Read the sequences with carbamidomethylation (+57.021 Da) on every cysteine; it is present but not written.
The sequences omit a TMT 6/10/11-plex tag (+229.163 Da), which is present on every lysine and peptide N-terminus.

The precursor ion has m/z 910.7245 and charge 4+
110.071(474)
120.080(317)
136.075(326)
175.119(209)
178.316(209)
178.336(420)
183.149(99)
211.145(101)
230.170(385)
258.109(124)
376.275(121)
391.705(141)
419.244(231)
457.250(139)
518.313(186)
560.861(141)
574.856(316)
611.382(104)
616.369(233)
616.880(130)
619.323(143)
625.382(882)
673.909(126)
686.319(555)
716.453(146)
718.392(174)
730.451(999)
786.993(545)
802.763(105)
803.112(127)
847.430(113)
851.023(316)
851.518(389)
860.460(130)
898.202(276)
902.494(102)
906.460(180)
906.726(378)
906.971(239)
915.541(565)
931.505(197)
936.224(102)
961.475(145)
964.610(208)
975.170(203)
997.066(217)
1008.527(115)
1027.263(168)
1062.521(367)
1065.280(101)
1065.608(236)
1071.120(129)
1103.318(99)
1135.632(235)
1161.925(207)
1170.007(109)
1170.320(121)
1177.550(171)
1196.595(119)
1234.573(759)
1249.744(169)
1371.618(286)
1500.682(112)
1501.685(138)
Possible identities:
1. AFEKTLTPIIQEYFEHGDTNEVAEMLR - 99%
Modified residues: only the fixed ones | Formula: C158[13C]8H257N37[15N]2O50S | Error: -0.2 ppm | Matched intensity: 67% | Bond coverage: 20 of 26 | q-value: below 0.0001 | Observed mass: 3638.869 Da
Peak labels:
110.071,immonium H
120.080,immonium F
136.075,immonium Y
175.119,y1
183.149,internal PI-CO
211.145,internal PI
230.170,whole tag
258.109,internal QE
419.244,y3
518.313,b5++
574.856,b6++
616.369,b7-H2O++
619.323,y5
625.382,b7++
673.909,b8++
686.319,y12++
718.392,y6
730.451,b9++
786.993,b10++
802.763,b16+++
847.430,y7
851.023,b11++
851.518,b11++ M+1
906.460,parent-NH3++++
915.541,b12++
961.475,y8
997.066,b13++
1062.521,y9
1177.550,y10
1234.573,y11
1249.744,b7
1371.618,y12
1500.682,y13
1501.685,y13 M+1

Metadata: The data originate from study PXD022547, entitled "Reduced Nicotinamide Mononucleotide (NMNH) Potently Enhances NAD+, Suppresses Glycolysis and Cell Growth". This one is from Homo sapiens. Sample conditions: material: cultured cells. The protease here was trypsin. Mass spectrometer Orbitrap Fusion Lumos, fragmentation HCD.